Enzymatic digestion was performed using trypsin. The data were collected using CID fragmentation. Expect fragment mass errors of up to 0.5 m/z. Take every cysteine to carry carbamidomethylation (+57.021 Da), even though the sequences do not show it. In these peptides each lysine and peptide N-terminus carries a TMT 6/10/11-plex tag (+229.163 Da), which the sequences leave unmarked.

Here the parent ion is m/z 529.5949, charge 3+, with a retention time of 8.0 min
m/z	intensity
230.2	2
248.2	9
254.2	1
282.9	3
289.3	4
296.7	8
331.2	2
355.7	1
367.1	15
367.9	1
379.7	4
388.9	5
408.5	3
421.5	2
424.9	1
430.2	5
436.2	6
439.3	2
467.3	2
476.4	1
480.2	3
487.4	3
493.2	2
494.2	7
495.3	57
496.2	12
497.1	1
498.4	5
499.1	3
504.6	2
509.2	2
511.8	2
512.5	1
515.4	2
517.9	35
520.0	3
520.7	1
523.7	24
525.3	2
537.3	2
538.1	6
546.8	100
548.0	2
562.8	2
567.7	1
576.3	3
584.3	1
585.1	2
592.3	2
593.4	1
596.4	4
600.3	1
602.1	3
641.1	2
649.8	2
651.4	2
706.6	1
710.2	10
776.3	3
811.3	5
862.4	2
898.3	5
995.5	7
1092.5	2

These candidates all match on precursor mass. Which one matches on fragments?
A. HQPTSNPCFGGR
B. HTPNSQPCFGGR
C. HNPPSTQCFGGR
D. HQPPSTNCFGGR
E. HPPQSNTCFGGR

Candidate D: HQPPSTNCFGGR. The matched b and y ions number 16 for A, 10 for B, 8 for C, 22 for D and 12 for E.

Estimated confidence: 99%
Peak identities:
  546.8 y10 2+
  495.3 b2
  523.7 precursor-H2O 3+
  367.1 b1
  496.2 b2 M+1
  710.2 y6
  248.2 b2 2+
  296.7 b3 2+
  995.5 y9
  436.2 y4
  388.9 b5 2+
  498.4 y9 2+
  811.3 y7
  898.3 y8
  596.4 y5
  289.3 y3
  576.3 b8 2+
  776.3 b5
  439.3 b6 2+
  649.8 b9 2+